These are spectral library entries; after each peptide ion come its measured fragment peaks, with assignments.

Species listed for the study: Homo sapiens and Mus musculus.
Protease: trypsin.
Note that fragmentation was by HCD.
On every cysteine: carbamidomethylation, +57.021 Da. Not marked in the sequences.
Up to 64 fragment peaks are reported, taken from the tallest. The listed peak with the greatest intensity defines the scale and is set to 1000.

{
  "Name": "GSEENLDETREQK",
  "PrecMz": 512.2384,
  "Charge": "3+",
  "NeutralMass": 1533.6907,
  "x": [117.066, 127.050, 129.102, 130.086, 145.061, 147.113, 154.050, 171.077, 189.086, 195.076, 199.071, 200.138, 213.087, 217.081, 226.082, 228.100, 228.134, 231.098, 241.080, 244.092, 256.093, 257.162, 258.145, 259.092, 275.171, 331.185, 355.122, 373.134, 386.700, 395.705, 453.219, 500.236, 500.560, 506.233, 506.564, 509.760, 514.756, 558.267, 560.310, 566.782, 572.268, 613.788, 622.298, 631.302, 644.322, 661.363, 677.816, 678.308, 678.807, 686.818, 695.821, 777.336, 790.405, 858.402, 887.433, 888.397, 905.430, 987.436, 1018.522, 1019.513, 1081.452, 1098.473, 1116.486, 1132.552],
  "rel": [693, 473, 463, 194, 761, 290, 75, 93, 421, 95, 173, 340, 128, 226, 164, 110, 162, 154, 249, 221, 384, 75, 163, 144, 210, 252, 286, 92, 162, 269, 531, 87, 163, 119, 242, 534, 141, 249, 76, 751, 83, 114, 664, 920, 151, 315, 176, 140, 157, 438, 494, 97, 382, 80, 100, 136, 1000, 130, 278, 128, 77, 104, 115, 127],
  "assignment": ["a2", "b2-18", "y1-18", "y1-17", "b2", "y1", "", "", "internal-SE-28", "", "internal-SE-18", "internal-NL-28", "internal-ET-18", "internal-SE", "internal-EN-18", "", "internal-NL", "internal-ET", "internal-EE-18", "internal-EN", "b3-18", "y2-18", "y2-17", "internal-EE", "y2", "y5^2+", "internal-EEN-18", "internal-EEN", "y6-18^2+", "y6^2+", "y7^2+", "", "", "prec-18^3+", "prec-17^3+", "y8^2+", "", "y9-17^2+", "y4", "y9^2+", "", "", "y10-18^2+", "y10^2+", "", "y5", "", "", "", "y11-18^2+", "y11^2+", "", "y6", "", "", "y7-17", "y7", "", "y8", "", "", "", "", "y9"]
}
Confidence in the match: very strong

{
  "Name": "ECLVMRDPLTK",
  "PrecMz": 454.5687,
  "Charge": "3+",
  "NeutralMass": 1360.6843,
  "x": [110.071, 120.081, 129.066, 129.102, 130.086, 136.076, 143.118, 145.097, 147.077, 147.113, 155.081, 159.092, 169.133, 173.092, 183.149, 185.165, 197.128, 200.103, 204.135, 211.143, 213.160, 217.137, 230.151, 244.075, 248.161, 252.109, 260.197, 270.076, 272.070, 275.172, 333.193, 367.620, 385.154, 403.176, 417.700, 430.739, 439.184, 458.296, 480.270, 488.719, 489.791, 490.285, 502.247, 526.273, 535.271, 536.811, 537.322, 572.781, 587.280, 595.308, 613.310, 615.332, 630.830, 639.360, 646.302, 663.324, 712.384, 719.377, 775.358, 794.366, 795.396, 825.465, 860.468, 978.559],
  "rel": [342, 212, 466, 1000, 404, 92, 134, 274, 70, 573, 192, 164, 451, 133, 243, 157, 159, 70, 98, 67, 124, 261, 73, 207, 273, 87, 107, 65, 371, 112, 90, 66, 124, 125, 86, 355, 208, 343, 405, 85, 158, 92, 201, 255, 76, 311, 147, 95, 67, 250, 67, 246, 92, 225, 134, 186, 80, 69, 68, 163, 67, 77, 86, 143],
  "assignment": ["", "", "", "y1-18", "y1-17", "", "", "", "", "y1", "", "", "", "", "", "", "", "", "", "", "", "", "y2-18", "", "y2", "", "", "", "b2-18", "", "", "", "b3-18", "internal-MRD", "", "y7^2+", "", "y4", "y8^2+", "", "", "", "internal-VMRD", "", "", "y9^2+", "", "", "", "", "", "", "", "", "", "", "", "", "", "", "", "", "y7", ""]
}
Confidence in the match: very strong

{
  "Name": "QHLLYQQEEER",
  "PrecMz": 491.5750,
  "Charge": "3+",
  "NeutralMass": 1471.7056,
  "x": [110.071, 112.087, 120.081, 129.066, 129.102, 130.086, 136.075, 147.112, 154.098, 155.081, 158.092, 173.092, 175.119, 181.097, 182.092, 201.086, 204.134, 232.652, 239.112, 240.098, 241.082, 248.114, 249.098, 261.155, 266.123, 292.129, 304.161, 305.169, 314.182, 336.651, 361.197, 362.182, 379.208, 392.166, 392.228, 408.225, 415.191, 433.205, 447.273, 474.283, 475.269, 476.260, 484.746, 485.924, 544.236, 555.263, 562.245, 574.260, 616.333, 618.338, 627.360, 637.332, 655.361, 671.315, 672.298, 673.277, 690.304, 693.337, 778.379, 781.413, 784.306, 800.385, 801.334, 835.373],
  "rel": [177, 44, 133, 80, 275, 113, 1000, 215, 103, 40, 49, 83, 276, 37, 155, 55, 50, 43, 35, 51, 64, 106, 174, 101, 146, 63, 156, 39, 43, 43, 74, 218, 277, 39, 48, 74, 38, 221, 45, 160, 170, 42, 54, 38, 75, 37, 370, 59, 46, 54, 58, 106, 97, 37, 102, 170, 353, 52, 39, 69, 271, 88, 193, 63],
  "assignment": ["imm H", "imm R-17", "", "", "", "", "imm Y", "", "", "", "y1-17", "", "y1", "", "", "", "", "", "", "", "", "b2-18", "b2-17", "", "b2", "internal-YQ", "y2", "", "", "y5-18^2+", "b3-18", "b3-17", "b3", "", "", "", "y3-18", "y3", "", "b4-18", "b4-17", "", "", "", "y4-18", "", "y4", "", "", "", "a5", "", "b5", "", "y5-18", "y5-17", "y5", "", "", "", "", "", "y6-17", ""]
}
Confidence in the match: very strong

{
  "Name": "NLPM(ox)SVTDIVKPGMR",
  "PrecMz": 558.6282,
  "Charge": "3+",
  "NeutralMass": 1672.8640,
  "x": [110.071, 113.071, 115.086, 120.081, 129.066, 129.102, 130.086, 131.081, 136.076, 141.066, 141.103, 145.097, 147.113, 155.118, 157.134, 159.077, 159.092, 173.092, 173.128, 175.087, 175.120, 183.113, 185.165, 186.123, 199.181, 200.139, 201.124, 216.099, 217.082, 218.150, 228.134, 229.120, 235.109, 240.135, 242.152, 245.097, 460.235, 482.919, 493.773, 511.260, 524.273, 588.327, 601.825, 661.343, 679.352, 687.392, 691.876, 701.862, 703.318, 717.366, 723.867, 724.378, 730.880, 736.366, 739.336, 750.890, 765.908, 766.400, 786.905, 805.420, 874.451, 995.897, 1015.508, 1016.541],
  "rel": [330, 150, 110, 804, 96, 1000, 231, 130, 278, 111, 103, 207, 494, 103, 120, 128, 189, 139, 296, 130, 159, 158, 175, 127, 197, 605, 265, 100, 126, 125, 127, 124, 310, 179, 177, 140, 279, 306, 179, 132, 139, 175, 99, 105, 122, 131, 184, 100, 106, 220, 172, 149, 103, 101, 125, 206, 130, 234, 106, 109, 193, 101, 160, 153],
  "assignment": ["", "", "", "", "", "", "", "", "", "", "", "", "", "", "", "", "", "", "", "", "y1", "", "", "", "", "a2", "", "", "", "", "b2", "", "", "", "", "", "y4", "y13^3+", "", "", "", "y5", "y11^2+", "", "", "y6", "y13-64^2+", "", "", "", "y13^2+", "", "", "", "", "", "", "", "", "", "", "", "", "y9"]
}
Confidence in the match: very strong

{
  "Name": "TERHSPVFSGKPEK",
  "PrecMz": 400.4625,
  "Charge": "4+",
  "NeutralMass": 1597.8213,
  "x": [110.071, 120.081, 129.102, 129.114, 130.086, 136.076, 147.112, 169.133, 186.123, 187.107, 197.128, 199.107, 207.113, 227.103, 235.109, 248.635, 258.145, 262.632, 270.137, 273.158, 276.155, 283.639, 292.151, 306.148, 330.185, 331.675, 337.187, 339.668, 344.194, 345.671, 354.674, 361.879, 362.210, 367.208, 368.203, 373.209, 381.204, 387.197, 390.211, 395.207, 395.959, 396.211, 396.718, 404.209, 404.706, 463.748, 476.245, 477.747, 483.603, 494.779, 512.256, 524.260, 529.302, 540.767, 550.812, 558.321, 565.267, 583.297, 593.282, 611.288, 645.353, 792.426, 807.410, 891.494],
  "rel": [71, 416, 1000, 52, 131, 140, 222, 292, 160, 186, 107, 87, 146, 155, 72, 178, 85, 168, 55, 49, 100, 88, 66, 186, 124, 67, 50, 130, 52, 115, 134, 50, 54, 74, 72, 443, 137, 115, 173, 103, 187, 190, 56, 201, 122, 65, 61, 49, 49, 86, 85, 166, 56, 81, 50, 70, 99, 50, 52, 177, 119, 209, 69, 63],
  "assignment": ["imm H", "imm F", "y1-18", "imm R", "y1-17", "", "y1", "internal-PV-28", "internal-GK", "y3^2+", "internal-PV", "internal-PE-28", "internal-FS-28", "internal-PE", "internal-FS", "", "y2-18", "b4^2+", "", "internal-SGK", "y2", "", "", "b5^2+", "y9^3+", "", "", "", "internal-PVF", "b6-18^2+", "b6^2+", "", "", "", "", "y3", "", "b3", "", "b7-18^2+", "prec-18^4+", "prec-17^4+", "y7^2+", "b7^2+", "", "", "", "b8^2+", "", "y9^2+", "b9-18^2+", "b4", "", "b10-18^2+", "", "y5", "", "a5", "b5-18", "b5", "y6", "y7", "b7", "y8"]
}
Confidence in the match: very strong